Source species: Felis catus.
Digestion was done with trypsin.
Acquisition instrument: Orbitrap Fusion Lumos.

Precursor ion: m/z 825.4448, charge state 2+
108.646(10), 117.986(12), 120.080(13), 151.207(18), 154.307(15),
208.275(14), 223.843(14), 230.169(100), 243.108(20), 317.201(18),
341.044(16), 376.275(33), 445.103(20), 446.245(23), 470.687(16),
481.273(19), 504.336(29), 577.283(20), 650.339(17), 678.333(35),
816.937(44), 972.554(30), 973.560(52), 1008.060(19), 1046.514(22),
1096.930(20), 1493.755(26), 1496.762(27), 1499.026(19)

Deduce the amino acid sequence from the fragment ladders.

Taking the precursor at m/z 825.4448 with its charge of 2+, we get a neutral mass of 1648.875 Da.

y ions, from the C-terminus, starting at water plus a proton (19.018):
y1 376.275: +357.257 = K(+229.16)
y2 504.336: +128.061 = Q
y 972.554: +468.218 = an unresolved gap
Taking the last y ion from MH+ leaves 677.33 = an unresolved gap

The b series goes from the N-terminus, and its starting value is a proton (1.007):
b1 317.201: +316.194 = S with the terminal +229.16
b2 446.245: +129.044 = E
b3 577.283: +131.038 = M
b4 678.333: +101.050 = T

So far the sequence reads (tmt)-SEMT<468.218>QK(tmt), with masses in place of the unread parts.

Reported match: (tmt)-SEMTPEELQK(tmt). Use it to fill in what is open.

468.218 = PEEL (calculated 468.222)
The peptide's calculated mass is 1648.875 Da.

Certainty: confident
Assignments:
mz,ion
230.169,whole tag
317.201,b(1)
376.275,y(1)
446.245,b(2)
504.336,y(2)
577.283,b(3)
650.339,a(4)
678.333,b(4)
816.937,precursor-NH3²⁺
972.554,y(6)